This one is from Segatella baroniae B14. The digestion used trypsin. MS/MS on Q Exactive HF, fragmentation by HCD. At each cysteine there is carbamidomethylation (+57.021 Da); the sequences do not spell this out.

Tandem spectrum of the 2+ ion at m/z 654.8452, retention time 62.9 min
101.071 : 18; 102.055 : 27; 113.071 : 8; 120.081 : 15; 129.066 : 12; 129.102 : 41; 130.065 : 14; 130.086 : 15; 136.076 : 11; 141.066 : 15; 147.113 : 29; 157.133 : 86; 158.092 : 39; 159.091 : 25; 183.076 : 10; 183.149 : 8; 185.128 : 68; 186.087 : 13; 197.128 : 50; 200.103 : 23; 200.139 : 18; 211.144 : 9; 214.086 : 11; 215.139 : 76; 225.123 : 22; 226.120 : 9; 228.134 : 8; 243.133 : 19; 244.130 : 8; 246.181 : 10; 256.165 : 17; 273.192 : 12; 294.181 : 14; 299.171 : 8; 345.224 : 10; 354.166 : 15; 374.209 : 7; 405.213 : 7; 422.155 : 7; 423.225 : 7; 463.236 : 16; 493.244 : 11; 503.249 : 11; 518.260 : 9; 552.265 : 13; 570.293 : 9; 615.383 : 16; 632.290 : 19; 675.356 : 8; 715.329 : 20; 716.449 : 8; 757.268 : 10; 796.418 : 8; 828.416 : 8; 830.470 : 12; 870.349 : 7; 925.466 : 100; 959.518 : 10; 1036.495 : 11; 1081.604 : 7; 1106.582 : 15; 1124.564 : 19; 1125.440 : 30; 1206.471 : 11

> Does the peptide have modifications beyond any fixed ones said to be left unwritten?
None.

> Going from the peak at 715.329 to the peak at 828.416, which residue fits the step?
Spacing 113.087 -> leucine or isoleucine (L/I), residue mass 113.084.

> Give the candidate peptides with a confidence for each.
AIAQPLYEEFK
Probability: 99%

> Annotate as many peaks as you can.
{"y1": 147.11, "y2": 294.18, "y3": 423.23, "y4": 552.27, "y5": 715.33, "y6": 828.42, "y7": 925.47, "y7^2": 463.24, "y9": 1124.56, "b2": 185.13, "b3": 256.17, "y1-H2O": 129.10, "y1-NH3": 130.09, "y3-H2O": 405.21, "y8-NH3": 1036.50, "y8-H2O^2": 518.26, "a2": 157.13, "int. PLY": 374.21, "int. YEE": 422.16, "int. PLYE": 503.25, "int. PLYEE": 632.29, "imm Q": 101.07, "imm E": 102.06, "imm F": 120.08, "imm Y": 136.08}
Apparently also in the isolation window: EIELEDKFENTGAQLVK, charge 3, m/z 655.00; its peaks: b2 243.13, y2 246.18, y6 615.38, y8 830.47, y9 959.52, y10 1106.58